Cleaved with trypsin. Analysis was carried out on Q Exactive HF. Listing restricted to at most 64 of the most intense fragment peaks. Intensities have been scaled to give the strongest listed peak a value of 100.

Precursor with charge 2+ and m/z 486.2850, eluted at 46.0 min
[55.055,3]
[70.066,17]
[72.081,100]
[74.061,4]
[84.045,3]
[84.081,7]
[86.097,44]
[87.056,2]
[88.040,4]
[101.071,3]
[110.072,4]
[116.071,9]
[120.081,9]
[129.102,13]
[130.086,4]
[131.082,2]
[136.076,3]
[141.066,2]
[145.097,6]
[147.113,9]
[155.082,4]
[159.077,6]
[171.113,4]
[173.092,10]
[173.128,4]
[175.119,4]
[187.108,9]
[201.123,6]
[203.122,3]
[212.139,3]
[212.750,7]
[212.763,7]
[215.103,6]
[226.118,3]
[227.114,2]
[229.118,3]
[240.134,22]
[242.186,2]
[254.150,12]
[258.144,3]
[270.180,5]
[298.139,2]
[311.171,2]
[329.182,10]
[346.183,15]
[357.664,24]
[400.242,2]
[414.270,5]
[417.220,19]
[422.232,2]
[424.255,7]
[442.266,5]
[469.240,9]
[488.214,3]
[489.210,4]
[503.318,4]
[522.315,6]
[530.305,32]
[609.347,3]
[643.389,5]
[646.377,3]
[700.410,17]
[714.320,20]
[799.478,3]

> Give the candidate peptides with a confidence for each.
1. ATVGIIAGGGR (firm)

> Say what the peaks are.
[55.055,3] [unassigned]
[70.066,17] [unassigned]
[72.081,100] [immonium V]
[74.061,4] [immonium T]
[84.045,3] [unassigned]
[84.081,7] [unassigned]
[86.097,44] [immonium L/I]
[87.056,2] [unassigned]
[88.040,4] [unassigned]
[101.071,3] [unassigned]
[110.072,4] [unassigned]
[116.071,9] [unassigned]
[120.081,9] [unassigned]
[129.102,13] [unassigned]
[130.086,4] [unassigned]
[131.082,2] [unassigned]
[136.076,3] [unassigned]
[141.066,2] [unassigned]
[145.097,6] [a2]
[147.113,9] [unassigned]
[155.082,4] [b2-18]
[159.077,6] [unassigned]
[171.113,4] [int(GI)]
[173.092,10] [b2]
[173.128,4] [int(TV-28)]
[175.119,4] [y1]
[187.108,9] [unassigned]
[201.123,6] [int(TV)]
[203.122,3] [unassigned]
[212.139,3] [unassigned]
[212.750,7] [unassigned]
[212.763,7] [unassigned]
[215.103,6] [unassigned]
[226.118,3] [unassigned]
[227.114,2] [unassigned]
[229.118,3] [unassigned]
[240.134,22] [int(TVG-18)]
[242.186,2] [unassigned]
[254.150,12] [b3-18]
[258.144,3] [int(TVG)]
[270.180,5] [int(VGI)]
[298.139,2] [unassigned]
[311.171,2] [b4-18]
[329.182,10] [b4]
[346.183,15] [y4]
[357.664,24] [unassigned]
[400.242,2] [y9^2]
[414.270,5] [a5]
[417.220,19] [y5]
[422.232,2] [unassigned]
[424.255,7] [b5-18]
[442.266,5] [b5]
[469.240,9] [unassigned]
[488.214,3] [unassigned]
[489.210,4] [unassigned]
[503.318,4] [unassigned]
[522.315,6] [unassigned]
[530.305,32] [y6]
[609.347,3] [unassigned]
[643.389,5] [y7]
[646.377,3] [unassigned]
[700.410,17] [y8]
[714.320,20] [unassigned]
[799.478,3] [y9]

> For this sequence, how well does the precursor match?
Calculation gives m/z 486.2853, hence an error of -0.5 ppm.

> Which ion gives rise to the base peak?
The peak at m/z 72.081 is the ion immonium V, which here means the immonium ion of valine.

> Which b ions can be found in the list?
b2, b4 and b5.

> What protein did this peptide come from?
Large subunit ribosomal protein L8 (CNAG_05232, J9VJ71), residues 162 to 172.